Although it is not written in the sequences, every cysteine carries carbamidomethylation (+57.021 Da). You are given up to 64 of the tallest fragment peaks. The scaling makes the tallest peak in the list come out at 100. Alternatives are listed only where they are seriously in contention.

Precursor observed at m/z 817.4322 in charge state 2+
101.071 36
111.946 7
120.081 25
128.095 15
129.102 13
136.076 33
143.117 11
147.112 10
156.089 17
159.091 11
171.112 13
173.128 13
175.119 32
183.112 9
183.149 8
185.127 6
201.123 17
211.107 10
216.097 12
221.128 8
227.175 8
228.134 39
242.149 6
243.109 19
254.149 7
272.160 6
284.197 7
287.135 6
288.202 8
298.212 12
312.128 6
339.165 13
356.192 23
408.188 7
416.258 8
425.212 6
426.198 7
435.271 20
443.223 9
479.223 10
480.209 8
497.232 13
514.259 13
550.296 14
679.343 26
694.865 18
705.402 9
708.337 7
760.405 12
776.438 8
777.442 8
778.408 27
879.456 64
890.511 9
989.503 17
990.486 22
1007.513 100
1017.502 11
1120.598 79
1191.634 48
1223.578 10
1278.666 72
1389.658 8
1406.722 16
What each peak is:
1007.513 y8
1120.598 y9
1278.666 y11
879.456 y7
1191.634 y10
228.134 b2
101.071 immonium Q
175.119 y1
778.408 y6
679.343 y5
120.081 immonium F
356.192 b3
990.486 y8-NH3
435.271 y3
243.109 NQ internal
694.865 y12-H2O^2
201.123 TV internal
989.503 y8-H2O
1406.722 y12
550.296 y4
497.232 b5-NH3
173.128 TV-CO internal
514.259 b5
339.165 b3-NH3
760.405 y6-H2O
216.097 QS internal
211.107 b2-NH3
183.112 TV-H2O internal
443.223 b4
288.202 y2
254.149 SAI-H2O internal
426.198 b4-NH3
185.127 AI internal
242.149 IQ internal
272.160 SAI internal
425.212 b4-H2O
287.135 QSA internal
Peptide: LNQSAIQTVEDFLR
Probability correct: 99%
Mods: none
Chemical formula: C71H116N20O24
Calculated mass: 1632.8471 Da
Intensity explained: 76%
Organism: Marchantia polymorpha
Order taken from the database: L1-N2

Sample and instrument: Source species: Marchantia polymorpha. Proteins were digested with trypsin. Fragmentation by HCD; spectra measured on Q Exactive Plus.